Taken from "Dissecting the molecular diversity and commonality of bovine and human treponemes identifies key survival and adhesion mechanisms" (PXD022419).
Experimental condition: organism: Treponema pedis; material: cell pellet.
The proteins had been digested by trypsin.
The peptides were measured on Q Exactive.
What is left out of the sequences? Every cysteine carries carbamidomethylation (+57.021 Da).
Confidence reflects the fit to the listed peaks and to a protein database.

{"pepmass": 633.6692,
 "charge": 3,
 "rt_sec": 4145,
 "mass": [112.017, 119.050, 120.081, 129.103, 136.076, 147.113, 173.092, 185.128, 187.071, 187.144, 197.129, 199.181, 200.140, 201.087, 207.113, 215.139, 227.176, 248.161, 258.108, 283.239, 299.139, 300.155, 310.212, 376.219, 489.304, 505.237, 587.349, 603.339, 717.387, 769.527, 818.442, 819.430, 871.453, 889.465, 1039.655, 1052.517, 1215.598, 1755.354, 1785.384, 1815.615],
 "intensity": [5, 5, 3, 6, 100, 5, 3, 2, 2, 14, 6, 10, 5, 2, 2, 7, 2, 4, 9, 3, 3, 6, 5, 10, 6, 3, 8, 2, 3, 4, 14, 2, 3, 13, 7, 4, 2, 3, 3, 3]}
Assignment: LTLADAVYYATNNLGATK
Posterior probability: 99%
Alternative assignments: -
Modifications: none; Molecular formula: C85H135N21O28; Theoretical neutral mass: 1897.9785 Da; Intensity explained: 76%; Bond coverage: 11 of 17; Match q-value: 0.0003; Source protein: Probable cytosol aminopeptidase (pepA, S5ZYP5); Location: 329-346; Observed mass: 1897.986 Da; Residues the ladder does not order: L1-T2, L3-V7, G15-A16
Fragment ions:
129.10,y1-H2O+
136.08,immonium Y
147.11,y1+
173.09,int(AT)
185.13,int(LA)
187.07,int(AD)
187.14,a2+
197.13,b2-H2O+
215.14,b2+
248.16,y2+
258.11,int(ADA)
300.16,int(LAD)
310.21,b3-H2O+
376.22,y4+
489.30,y5+
603.34,y6+
717.39,y7+
818.44,y8+
871.45,y9-H2O+
889.47,y9+
1052.52,y10+
1215.60,y11+